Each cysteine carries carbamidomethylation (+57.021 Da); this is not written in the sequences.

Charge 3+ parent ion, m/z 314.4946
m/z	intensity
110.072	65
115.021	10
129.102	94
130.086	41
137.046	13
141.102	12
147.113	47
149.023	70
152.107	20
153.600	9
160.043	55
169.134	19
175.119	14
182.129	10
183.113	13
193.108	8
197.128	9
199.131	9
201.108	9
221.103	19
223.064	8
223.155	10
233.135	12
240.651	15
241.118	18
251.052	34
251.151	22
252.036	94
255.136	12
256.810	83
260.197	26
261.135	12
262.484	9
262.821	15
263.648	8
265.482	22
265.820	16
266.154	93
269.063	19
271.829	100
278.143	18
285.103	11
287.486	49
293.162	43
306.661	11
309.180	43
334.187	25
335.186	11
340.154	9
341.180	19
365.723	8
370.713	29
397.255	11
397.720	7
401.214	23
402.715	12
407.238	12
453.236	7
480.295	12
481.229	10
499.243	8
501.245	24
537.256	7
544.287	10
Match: M[Oxidation]LHM[Oxidation]HLK
Conf.: high
Molecular formula: C40H68N12O10S2
Precursor mass error: -0.3 ppm
Matched intensity: 32%
Bonds covered: 6 of 6
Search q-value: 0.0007
From protein: Type VI secretion system effector, Hcp1 family protein (C7S16_4038, A0AAW9D620)
Protein's organism: Burkholderia thailandensis
Order not fixed by the main ion series: none
Ion assignments: 110.072 (imm(H)); 129.102 (y1-H2O); 130.086 (y1-NH3); 147.113 (y1); 197.128 (b2-CH4SO); 199.131 (y3++); 233.135 (a2); 260.197 (y2); 265.482 (y6+++); 293.162 (prec-CH4SO+++); 309.180 (y5-CH4SO++); 334.187 (b3-CH4SO); 341.180 (y5++); 365.723 (y6-CH4SO++); 397.255 (y3); 397.720 (y6++); 480.295 (y4-CH4SO); 544.287 (y4)

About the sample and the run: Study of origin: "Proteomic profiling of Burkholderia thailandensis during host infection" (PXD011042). Organisms in this study: Homo sapiens and Burkholderia thailandensis. Recorded for this sample: extract: total lysate (input); fraction: gel band 9. Peptides were produced with trypsin as the protease. Acquired on Q Exactive.